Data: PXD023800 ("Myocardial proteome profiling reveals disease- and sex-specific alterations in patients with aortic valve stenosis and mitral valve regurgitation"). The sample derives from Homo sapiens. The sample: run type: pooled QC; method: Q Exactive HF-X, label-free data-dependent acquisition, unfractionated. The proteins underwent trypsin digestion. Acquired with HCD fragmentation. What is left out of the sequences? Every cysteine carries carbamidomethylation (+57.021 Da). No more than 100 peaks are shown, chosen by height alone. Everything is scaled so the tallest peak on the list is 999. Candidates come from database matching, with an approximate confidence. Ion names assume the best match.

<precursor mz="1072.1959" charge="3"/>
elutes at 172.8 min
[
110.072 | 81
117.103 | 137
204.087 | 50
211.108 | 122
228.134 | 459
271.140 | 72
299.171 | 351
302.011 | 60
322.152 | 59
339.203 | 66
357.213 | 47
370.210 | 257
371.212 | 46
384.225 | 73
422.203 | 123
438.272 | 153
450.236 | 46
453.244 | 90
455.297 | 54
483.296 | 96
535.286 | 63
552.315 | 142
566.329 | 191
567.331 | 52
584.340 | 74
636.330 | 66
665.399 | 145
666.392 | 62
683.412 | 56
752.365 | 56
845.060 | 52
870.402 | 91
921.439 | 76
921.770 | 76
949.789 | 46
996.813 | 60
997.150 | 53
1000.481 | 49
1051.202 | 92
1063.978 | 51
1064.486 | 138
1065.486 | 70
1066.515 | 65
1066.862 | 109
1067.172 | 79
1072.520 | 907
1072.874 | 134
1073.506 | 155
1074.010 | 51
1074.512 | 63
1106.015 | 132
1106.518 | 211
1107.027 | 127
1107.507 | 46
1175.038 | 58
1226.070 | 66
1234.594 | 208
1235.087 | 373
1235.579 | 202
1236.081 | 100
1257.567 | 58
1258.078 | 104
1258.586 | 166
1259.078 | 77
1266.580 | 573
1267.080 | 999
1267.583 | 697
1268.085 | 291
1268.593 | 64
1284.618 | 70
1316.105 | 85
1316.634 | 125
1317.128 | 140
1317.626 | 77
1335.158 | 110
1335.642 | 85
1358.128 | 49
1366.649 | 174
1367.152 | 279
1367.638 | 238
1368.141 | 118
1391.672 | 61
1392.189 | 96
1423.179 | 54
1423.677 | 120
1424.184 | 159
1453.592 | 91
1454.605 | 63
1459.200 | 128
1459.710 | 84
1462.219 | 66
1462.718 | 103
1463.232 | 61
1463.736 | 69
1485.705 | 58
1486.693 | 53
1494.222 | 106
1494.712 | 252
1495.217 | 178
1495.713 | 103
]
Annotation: 1267.080 [y22^2 13C]; 1267.583 [y22^2 13C2]; 1266.580 [y22^2]; 228.134 [b2]; 1235.087 [y22-CH4SO^2 13C]; 299.171 [b3]; 1268.085 [y22^2 13C3]; 1367.152 [y24^2 13C]; 370.210 [b4]; 1494.712 [y27^2 13C]; 1106.518 [y19^2 13C]; 1234.594 [y22-CH4SO^2]; 1235.579 [y22-CH4SO^2 13C2]; 566.329 [b6-H2O]; 1495.217 [y27^2 13C2]; 1366.649 [y24^2]; 1258.586 [y22-NH3^2 13C]; 1424.184 [y25^2 13C2]; 665.399 [b7-H2O]; 1064.486 [y9]; 1106.015 [y19^2]; 1107.027 [y19^2 13C2]; 422.203 [y3]; 211.108 [b2-NH3]; 1423.677 [y25^2 13C]; 1494.222 [y27^2]; 1258.078 [y22-NH3^2]; 1462.718 [y27-CH4SO^2 13C]; 1495.713 [y27^2 13C3]; 1236.081 [y22-CH4SO^2 13C3]; 483.296 [b5]; 870.402 [y7]; 1453.592 [y12]; 1316.105 [y23^2]; 110.072 [H immonium]; 1259.078 [y22-NH3^2 13C2]; 584.340 [b6]; 384.225 [internal-QAAL]; 271.140 [internal-QAA]; 1065.486 [y9 13C]; 1463.736 [y27-CH4SO^2 13C3]; 1462.219 [y27-CH4SO^2]; 636.330 [y5]; 1066.515 [parent-NH3^3]; 1454.605 [y12 13C]; 1074.512 [y19-CH4SO^2 13C]; 535.286 [y4]; 666.392 [b7-NH3]; 1463.232 [y27-CH4SO^2 13C2]; 322.152 [internal-PSH]; 1257.567 [y22-H2O^2]; 1485.705 [y27-NH3^2]; 683.412 [b7]; 455.297 [a5]; 1423.179 [y25^2]; 567.331 [b6-H2O 13C]; 1074.010 [y19-CH4SO^2]; 1000.481 [y9-CH4SO]; 1358.128 [y24-NH3^2]; 357.213 [internal-AALT]; 371.212 [b4 13C]
Possible identities:
- VQAALTVPSHPYGITLLNCDGHSM[Oxidation]TLGW[Dioxidation]K (0.90)
Mods: oxidation on M24 and dioxidation on W28
Molecular formula: C141H220N38O44S2
Calculated monoisotopic mass: 3213.5587 Da
Matched intensity: 69%
Bonds covered: 13 of 28
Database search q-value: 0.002
Species: Homo sapiens